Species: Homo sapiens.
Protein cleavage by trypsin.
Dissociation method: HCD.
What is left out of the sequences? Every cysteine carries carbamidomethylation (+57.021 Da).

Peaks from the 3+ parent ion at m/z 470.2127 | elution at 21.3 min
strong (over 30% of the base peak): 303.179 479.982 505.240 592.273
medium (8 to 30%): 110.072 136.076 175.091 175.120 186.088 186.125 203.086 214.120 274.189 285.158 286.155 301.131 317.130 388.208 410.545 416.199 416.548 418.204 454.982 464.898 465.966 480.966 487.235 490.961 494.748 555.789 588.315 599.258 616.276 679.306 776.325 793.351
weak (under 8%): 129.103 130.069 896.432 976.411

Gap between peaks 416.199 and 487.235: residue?
The spacing comes out at 71.036. That corresponds to alanine (A), residue mass 71.037.

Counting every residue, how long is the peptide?
13 amino acid residues.

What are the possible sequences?
MANVAENSSSDQR
P(correct): 99%

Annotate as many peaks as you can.
303.179,y2+
505.240,y4+
592.273,y5+
679.306,y6+
317.130,b3+
175.091,a2+
203.086,b2+
416.199,b4+
418.204,y3+
186.125,internal NV-CO
285.158,internal ANV
186.088,internal AN
487.235,b5+
793.351,y7+
214.120,internal NV
776.325,y7-NH3+
616.276,b6+
286.155,y2-NH3+
599.258,b6-NH3+
175.120,y1+
976.411,y9-NH3+

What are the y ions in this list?
y1, y2, y3, y4, y5, y6 and y7.

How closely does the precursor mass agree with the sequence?
By calculation the m/z is 470.2089, which means an error of +8.1 ppm.